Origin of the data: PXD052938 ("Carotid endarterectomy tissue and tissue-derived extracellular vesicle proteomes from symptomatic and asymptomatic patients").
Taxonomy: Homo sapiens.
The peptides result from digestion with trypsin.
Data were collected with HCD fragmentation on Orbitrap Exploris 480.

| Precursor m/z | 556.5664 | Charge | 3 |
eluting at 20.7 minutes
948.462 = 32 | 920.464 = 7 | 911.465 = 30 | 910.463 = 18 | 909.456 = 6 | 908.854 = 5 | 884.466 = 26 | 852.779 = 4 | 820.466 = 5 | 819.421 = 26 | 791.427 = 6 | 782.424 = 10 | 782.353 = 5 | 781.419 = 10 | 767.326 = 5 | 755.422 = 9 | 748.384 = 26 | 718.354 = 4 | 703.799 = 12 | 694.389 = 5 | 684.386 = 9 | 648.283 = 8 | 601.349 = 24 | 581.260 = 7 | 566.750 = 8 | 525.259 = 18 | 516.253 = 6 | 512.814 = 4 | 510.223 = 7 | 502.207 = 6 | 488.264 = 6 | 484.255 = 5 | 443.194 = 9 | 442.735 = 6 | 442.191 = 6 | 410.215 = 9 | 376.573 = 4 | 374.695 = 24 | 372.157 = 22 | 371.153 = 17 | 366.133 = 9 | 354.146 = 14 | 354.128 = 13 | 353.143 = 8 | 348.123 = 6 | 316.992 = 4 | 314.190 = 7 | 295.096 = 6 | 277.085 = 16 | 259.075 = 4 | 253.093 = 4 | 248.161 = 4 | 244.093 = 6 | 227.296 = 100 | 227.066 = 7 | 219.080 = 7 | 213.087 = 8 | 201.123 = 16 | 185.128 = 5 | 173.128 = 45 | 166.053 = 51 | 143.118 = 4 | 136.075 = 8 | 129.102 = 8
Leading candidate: EDQYDHLDAADM(+15.99)TK, 0.90
Theoretical neutral mass: 1666.6781 Da
Explained intensity: 9%
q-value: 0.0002
From protein: Heat shock 70 kDa protein 4 (HSPA4, P34932)
Organism: Homo sapiens
Order not fixed by the main ion series: E1-Q3, D5-L7, D8-A9, D11-M12, T13-K14
Assignments: 129.102 (y1-H2O), 136.075 (imm Y), 227.066 (b2-H2O), 248.161 (y2), 510.223 (y4), 566.750 (y10^2), 581.260 (y5), 648.283 (y11^2), 703.799 (y12-NH3^2), 767.326 (y7)